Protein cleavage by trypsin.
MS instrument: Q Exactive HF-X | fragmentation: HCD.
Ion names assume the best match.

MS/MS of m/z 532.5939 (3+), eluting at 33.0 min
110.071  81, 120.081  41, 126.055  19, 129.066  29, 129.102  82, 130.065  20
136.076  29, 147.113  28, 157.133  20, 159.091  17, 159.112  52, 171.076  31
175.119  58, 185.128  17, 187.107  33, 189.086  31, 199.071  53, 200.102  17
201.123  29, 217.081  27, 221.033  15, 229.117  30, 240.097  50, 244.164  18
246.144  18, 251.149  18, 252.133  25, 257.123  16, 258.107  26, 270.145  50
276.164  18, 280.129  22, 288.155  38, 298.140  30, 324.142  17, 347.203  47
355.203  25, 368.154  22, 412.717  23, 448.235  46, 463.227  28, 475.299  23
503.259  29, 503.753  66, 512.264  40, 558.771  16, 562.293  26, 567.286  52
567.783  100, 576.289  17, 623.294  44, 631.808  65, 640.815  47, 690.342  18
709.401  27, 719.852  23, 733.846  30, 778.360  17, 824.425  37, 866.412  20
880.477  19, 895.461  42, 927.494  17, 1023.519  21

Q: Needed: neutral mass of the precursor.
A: 1594.760 Da = 3 × (m/z − 1.00728).

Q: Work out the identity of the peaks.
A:
175.119,y1 +R
276.164,y2 +T
347.203,y3 +A
475.299,y4 +K
709.401,y6 +SF
355.203,y6^2+
824.425,y7 +D
412.717,y7^2+
895.461,y8 +A
448.235,y8^2+
1023.519,y9 +Q
512.264,y9^2+
576.289,y10^2+ +Q
640.815,y11^2+ +E
690.342,y12^2+ +V
217.081,b2 +ES
503.259,y9-H2O^2+
503.753,y9-NH3^2+
567.286,y10-H2O^2+
567.783,y10-NH3^2+
631.808,y11-H2O^2+
199.071,b2-H2O
298.140,b3-H2O
189.086,a2
288.155,a3
159.112,internal SV-CO
187.107,internal SV
200.102,internal QA
201.123,internal VE-CO
229.117,internal VE
240.097,internal EQ-H2O
257.123,internal QQ
258.107,internal EQ
120.081,Imm-F

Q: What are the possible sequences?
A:
1) ESVEQQADSFKATR	0.99

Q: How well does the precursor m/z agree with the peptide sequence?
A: m/z calculated: 532.5935. Resulting error: +0.7 ppm.

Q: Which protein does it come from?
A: Dynamin-like GTPase OPA1, mitochondrial (OPA1, O60313), residues 558 to 571.